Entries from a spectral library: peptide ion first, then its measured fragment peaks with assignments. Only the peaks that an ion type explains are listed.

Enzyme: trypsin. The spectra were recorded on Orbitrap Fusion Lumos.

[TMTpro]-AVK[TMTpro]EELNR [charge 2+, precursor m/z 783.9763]
[
{305.213, 13} = whole tag
{376.253, 11} = b1
{402.246, 28} = y3
{531.289, 13} = y4
{639.905, 16} = b6(2+)
{775.467, 100} = p-17(2+)
{1092.639, 11} = y6
{1165.711, 11} = b5
{1191.704, 12} = y7
{1392.828, 12} = b7
]
Assignment confidence: very strong

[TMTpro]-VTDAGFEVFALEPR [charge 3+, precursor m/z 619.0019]
[
{120.081, 56} = F immonium
{175.119, 5} = y1
{255.145, 14} = y2-17
{272.171, 45} = y2
{277.118, 10} = int. FE
{334.139, 3} = int. GFE
{384.188, 3} = y3-17
{401.214, 10} = y3
{404.282, 12} = b1
{505.329, 4} = b2
{514.297, 21} = y4
{585.334, 28} = y5
{602.352, 3} = b3-18
{691.394, 15} = b4
{730.409, 4} = b5-18
{732.402, 56} = y6
{748.414, 100} = b5
{831.468, 21} = y7
{867.491, 6} = a6
{895.480, 17} = b6
{942.499, 4} = y8-18
{960.513, 13} = y8
{996.528, 3} = a7
{1024.525, 28} = b7
{1123.594, 6} = b8
]
Assignment confidence: very strong